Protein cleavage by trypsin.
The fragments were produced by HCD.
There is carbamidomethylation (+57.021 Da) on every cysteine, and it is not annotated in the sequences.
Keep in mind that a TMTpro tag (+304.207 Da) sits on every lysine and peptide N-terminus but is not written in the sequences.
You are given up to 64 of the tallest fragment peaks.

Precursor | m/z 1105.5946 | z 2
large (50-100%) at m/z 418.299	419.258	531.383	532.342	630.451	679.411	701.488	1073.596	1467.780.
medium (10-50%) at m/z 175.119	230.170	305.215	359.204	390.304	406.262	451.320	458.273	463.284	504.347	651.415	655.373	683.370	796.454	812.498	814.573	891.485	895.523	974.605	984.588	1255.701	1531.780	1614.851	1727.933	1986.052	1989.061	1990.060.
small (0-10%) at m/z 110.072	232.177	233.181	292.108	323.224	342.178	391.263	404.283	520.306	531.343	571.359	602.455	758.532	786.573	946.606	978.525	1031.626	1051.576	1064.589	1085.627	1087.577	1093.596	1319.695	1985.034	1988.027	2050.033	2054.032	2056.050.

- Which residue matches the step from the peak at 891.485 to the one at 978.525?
  The interval measures 87.040 and matches serine (S), residue mass 87.032.

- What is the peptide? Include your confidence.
  NLFPDSM(ox)TATQLLVPSR
Chance of being right: 99%
Competing matches: none close

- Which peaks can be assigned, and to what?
  - precursor-CH4SO 2+, 1073.60
- b3, 679.41
- y14-CH4SO, 1467.78
- b2, 532.34
- b1, 419.26
- y12-CH4SO, 1255.70
- y3, 359.20
- a3, 651.42
- whole tag, 305.22
- a2, 504.35
- b5, 891.49
- y15-CH4SO, 1614.85
- y9, 984.59
- y14, 1531.78
- y1, 175.12
- y16-CH4SO, 1727.93
- y4, 458.27
- y7, 812.50
- a1, 391.26
- y3-NH3, 342.18
- y12, 1319.70
- y10, 1085.63
- y5, 571.36
- b6, 978.53

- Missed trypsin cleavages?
  Zero.

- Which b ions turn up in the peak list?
  b1, b2, b3, b5 and b6.

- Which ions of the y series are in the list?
  y1, y3, y4, y5, y7, y9, y10, y12 and y14.

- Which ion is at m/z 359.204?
  The peak at m/z 359.204 is y3: the last 3 residues (PSR), charge 1+.